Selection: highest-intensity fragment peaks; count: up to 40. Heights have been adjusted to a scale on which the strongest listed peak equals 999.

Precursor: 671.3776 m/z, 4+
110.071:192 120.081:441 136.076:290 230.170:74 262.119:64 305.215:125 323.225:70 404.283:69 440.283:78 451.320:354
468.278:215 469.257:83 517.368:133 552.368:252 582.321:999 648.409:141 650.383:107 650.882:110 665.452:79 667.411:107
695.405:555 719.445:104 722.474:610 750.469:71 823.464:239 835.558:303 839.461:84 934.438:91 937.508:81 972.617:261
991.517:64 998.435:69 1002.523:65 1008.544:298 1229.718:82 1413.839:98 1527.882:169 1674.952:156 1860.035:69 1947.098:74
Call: [+304.2071]-YNLQNAFNLAEQHLGLTK[+304.2071]
P(correct): 99%
Lower-ranked matches: none
Modifications: a TMTpro tag on the N-terminus and a TMTpro tag on K18 | Elemental formula: C109[13C]14H194N28[15N]4O34 | Calculated mass: 2681.4786 Da | Matched intensity: 84% | Bonds covered: 16 of 17 | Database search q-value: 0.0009 | Protein: Spectrin beta chain (Sptbn1, A6JQC5) | Position in protein: 232-249 | Observed mass: 2681.481 Da | Termini: one end was not made by the enzyme
Identified fragments: y1 = 451.32, y2 = 552.37, y3 = 665.45, y4 = 722.47, y5 = 835.56, y6 = 972.62, y8 = 1229.72, y9^2 = 650.88, y10 = 1413.84, y11 = 1527.88, y12 = 1674.95, y14 = 1860.04, b1 = 468.28, b2 = 582.32, b3 = 695.41, b4 = 823.46, b5 = 937.51, b6 = 1008.54, b6-17 = 991.52, a1 = 440.28, a3 = 667.41, internal FN = 262.12, immonium H = 110.07, immonium F = 120.08, immonium Y = 136.08, whole tag = 305.22

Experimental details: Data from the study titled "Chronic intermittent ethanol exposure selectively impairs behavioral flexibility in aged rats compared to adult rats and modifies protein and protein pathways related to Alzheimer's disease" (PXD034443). Biological source: Rattus norvegicus. Sample conditions: material: hippocampus; time: aged (70 weeks old at start); tmt mix: ethanol gavage and water gavage rats; fraction: 15. Peptides were generated by digestion with trypsin. Acquisition was done on Q Exactive HF.